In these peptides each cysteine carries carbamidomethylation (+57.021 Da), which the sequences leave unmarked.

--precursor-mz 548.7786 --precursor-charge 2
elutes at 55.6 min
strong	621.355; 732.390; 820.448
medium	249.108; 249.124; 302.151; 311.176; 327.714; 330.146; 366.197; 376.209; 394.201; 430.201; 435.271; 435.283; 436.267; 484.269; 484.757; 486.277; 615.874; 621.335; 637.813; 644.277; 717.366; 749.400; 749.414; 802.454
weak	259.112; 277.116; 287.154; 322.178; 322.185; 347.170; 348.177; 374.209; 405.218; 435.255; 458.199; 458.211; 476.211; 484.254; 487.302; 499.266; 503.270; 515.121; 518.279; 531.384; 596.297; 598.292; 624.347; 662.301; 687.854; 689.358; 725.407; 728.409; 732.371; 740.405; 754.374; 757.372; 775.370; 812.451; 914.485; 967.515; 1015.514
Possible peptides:
1. EFAQWLFR 99%
Elemental formula: C54H73N13O12 | Calculated mass: 1095.5502 Da | Precursor error: -6.8 ppm | Matched intensity: 55% | Bond coverage: 6 of 7 | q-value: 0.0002 | Observed mass: 1095.543 Da
Peak annotations:
m/z 249.124: a2
m/z 259.112: b2-H2O
m/z 277.116: b2
m/z 311.176: y4++
m/z 322.185: y2
m/z 330.146: b3-H2O
m/z 347.170: int(FAQ)
m/z 435.271: y3
m/z 458.199: b4-H2O
m/z 476.211: b4
m/z 484.254: y7++
m/z 499.266: int(AQWL)
m/z 621.355: y4
m/z 644.277: b5-H2O
m/z 662.301: b5
m/z 732.390: y5-NH3
m/z 749.414: y5
m/z 757.372: b6-H2O
m/z 775.370: b6
m/z 820.448: y6
m/z 967.515: y7

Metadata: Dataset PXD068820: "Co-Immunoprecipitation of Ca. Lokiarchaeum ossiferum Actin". The sample analysed here came from Candidatus Lokiarchaeum ossiferum. Recorded for this sample: material: formaldehyde-crosslinked cell lysate; treatment: anti-Lokiactin antibody pull-down; extract: immunoprecipitation, on-bead digest. The protease used was trypsin. The instrument in this experiment was timsTOF HT.